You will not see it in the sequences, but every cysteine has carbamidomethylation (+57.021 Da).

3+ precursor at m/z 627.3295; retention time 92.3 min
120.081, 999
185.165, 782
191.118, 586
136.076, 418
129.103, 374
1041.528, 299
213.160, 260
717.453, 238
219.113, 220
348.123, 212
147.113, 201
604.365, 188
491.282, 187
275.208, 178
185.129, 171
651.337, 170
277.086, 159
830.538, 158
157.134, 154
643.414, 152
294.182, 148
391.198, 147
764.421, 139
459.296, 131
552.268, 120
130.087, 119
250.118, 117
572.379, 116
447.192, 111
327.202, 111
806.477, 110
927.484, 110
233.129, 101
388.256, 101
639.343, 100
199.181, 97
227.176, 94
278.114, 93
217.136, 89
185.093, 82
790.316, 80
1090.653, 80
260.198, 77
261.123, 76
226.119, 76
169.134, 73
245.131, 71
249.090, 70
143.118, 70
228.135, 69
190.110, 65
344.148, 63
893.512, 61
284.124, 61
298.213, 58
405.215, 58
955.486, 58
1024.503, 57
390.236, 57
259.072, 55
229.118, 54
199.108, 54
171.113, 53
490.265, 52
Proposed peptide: M[+15.9949]EAVLDDPYILITDKK, very strong
PTMs: oxidation on M1; Molecular formula: C84H138N18O28S; Calculated monoisotopic mass: 1878.9649 Da; Bonds covered: 11 of 15
Peaks accounted for: 147.113 is y1 | 275.208 is y2 | 390.236 is y3 | 491.282 is y4 | 604.365 is y5 | 717.453 is y6 | 830.538 is y7 | 1090.653 is y9 | 277.086 is b2 | 348.123 is b3 | 447.192 is b4 | 129.103 is y1-18 | 130.087 is y1-17 | 259.072 is b2-18 | 284.124 is b3-64 | 249.090 is a2 | 344.148 is int LDD | 136.076 is imm. Y

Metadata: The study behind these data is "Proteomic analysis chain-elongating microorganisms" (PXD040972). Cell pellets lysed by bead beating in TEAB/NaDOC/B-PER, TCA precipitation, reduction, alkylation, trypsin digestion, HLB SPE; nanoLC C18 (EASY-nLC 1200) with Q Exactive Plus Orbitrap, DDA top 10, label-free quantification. Conditions of this sample: organism: Clostridium kluyveri-dominated enrichment culture; material: cell pellet; medium: mineral medium. The protein sample was treated with trypsin for digestion. How were the ions fragmented? By HCD.